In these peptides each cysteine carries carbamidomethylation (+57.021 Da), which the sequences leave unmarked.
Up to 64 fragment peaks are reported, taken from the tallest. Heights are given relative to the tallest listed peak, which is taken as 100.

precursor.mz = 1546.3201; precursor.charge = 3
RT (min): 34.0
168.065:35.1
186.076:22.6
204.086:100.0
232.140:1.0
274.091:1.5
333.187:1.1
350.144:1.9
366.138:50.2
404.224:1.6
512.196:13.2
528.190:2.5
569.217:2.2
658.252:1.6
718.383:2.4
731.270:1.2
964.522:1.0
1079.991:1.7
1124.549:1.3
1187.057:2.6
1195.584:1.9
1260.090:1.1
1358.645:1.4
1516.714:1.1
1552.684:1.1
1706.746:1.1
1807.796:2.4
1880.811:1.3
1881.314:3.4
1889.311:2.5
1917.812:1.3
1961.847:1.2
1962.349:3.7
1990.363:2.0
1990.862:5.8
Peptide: ITPNNNGTYACFVSNLATGR carrying about 2467 Da of N-glycan of unsettled composition
Reliability: probable
Precursor neutral mass: 4635.938 Da
Matched peaks:
168.065:35.1 <ox HexNAc-2H2O>
186.076:22.6 <ox HexNAc-H2O>
204.086:100.0 <ox HexNAc>
232.140:1.0 <y2+>
274.091:1.5 <unknown>
333.187:1.1 <y3+>
350.144:1.9 <unknown>
366.138:50.2 <ox HexHexNAc>
404.224:1.6 <y4+>
512.196:13.2 <ox HexHexNAcFuc>
528.190:2.5 <ox Hex2HexNAc>
569.217:2.2 <unknown>
658.252:1.6 <unknown>
718.383:2.4 <y7+>
731.270:1.2 <unknown>
964.522:1.0 <y9+>
1079.991:1.7 <unknown>
1124.549:1.3 <y10+>
1187.057:2.6 <Y1++>
1195.584:1.9 <y11+>
1260.090:1.1 <Y1+Fuc++>
1358.645:1.4 <y12+>
1516.714:1.1 <y14+>
1552.684:1.1 <unknown>
1706.746:1.1 <unknown>
1807.796:2.4 <unknown>
1880.811:1.3 <unknown>
1881.314:3.4 <unknown>
1889.311:2.5 <unknown>
1917.812:1.3 <unknown>
1961.847:1.2 <unknown>
1962.349:3.7 <unknown>
1990.363:2.0 <unknown>
1990.862:5.8 <unknown>

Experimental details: The peptides result from digestion with trypsin. Fragmented by HCD.